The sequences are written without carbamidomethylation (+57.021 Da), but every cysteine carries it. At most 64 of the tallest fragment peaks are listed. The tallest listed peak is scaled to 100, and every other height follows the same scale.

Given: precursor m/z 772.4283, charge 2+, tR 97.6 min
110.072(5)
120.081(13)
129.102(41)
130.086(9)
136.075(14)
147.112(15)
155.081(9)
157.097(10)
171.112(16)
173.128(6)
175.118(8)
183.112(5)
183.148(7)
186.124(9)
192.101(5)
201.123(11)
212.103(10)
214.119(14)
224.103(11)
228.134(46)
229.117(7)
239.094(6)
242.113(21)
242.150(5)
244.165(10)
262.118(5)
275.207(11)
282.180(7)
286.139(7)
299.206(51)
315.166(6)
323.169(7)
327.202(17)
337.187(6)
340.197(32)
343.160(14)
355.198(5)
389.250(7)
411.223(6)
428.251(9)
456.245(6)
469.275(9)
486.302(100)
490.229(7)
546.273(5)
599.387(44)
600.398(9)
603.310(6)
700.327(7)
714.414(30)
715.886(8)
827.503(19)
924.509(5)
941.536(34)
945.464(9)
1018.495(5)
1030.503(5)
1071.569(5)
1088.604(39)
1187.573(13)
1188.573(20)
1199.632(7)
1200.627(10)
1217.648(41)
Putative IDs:
1. LGGVEFNIDLPNKK	almost certain
Modified residues: none
Monoisotopic mass: 1542.8406 Da
Precursor mass error: +0.9 ppm
Cleavages seen: 13 of 13
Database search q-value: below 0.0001
Protein: Copper transport protein ATOX1 (Atox1, O08997)
Organism: Mus musculus
Order taken from the database: none
Interpreted peaks: imm. F at 120.081, y1-H2O at 129.102, y1-NH3 at 130.086, y1 at 147.112, int GV at 157.097, b2 at 171.112, int VE-CO at 201.123, int PN at 212.103, int GGV at 214.119, b3 at 228.134, int VE at 229.117, int FN at 262.118, y2 at 275.207, int GVE at 286.139, a4 at 299.206, b4 at 327.202, int PNK at 340.197, int NID at 343.160, y3 at 389.250, a5 at 428.251, b5 at 456.245, y4-NH3 at 469.275, y4 at 486.302, int VEFN at 490.229, y5 at 599.387, b6 at 603.310, b7-NH3 at 700.327, y6 at 714.414, y13++ at 715.886, y7 at 827.503, y8-NH3 at 924.509, y8 at 941.536, b9 at 945.464, y9 at 1088.604, y10-H2O at 1199.632, y10-NH3 at 1200.627, y10 at 1217.648

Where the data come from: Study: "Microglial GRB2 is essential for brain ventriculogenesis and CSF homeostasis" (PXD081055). Taxonomy: Mus musculus. Experimental condition: material: whole brain; genotype: microglia-specific Grb2 knockout (Cx3cr1-Cre Grb2 fl/fl); health: hydrocephalus. Proteins were proteolysed with trypsin. Precursors were fragmented using HCD; instrument: Q Exactive Plus.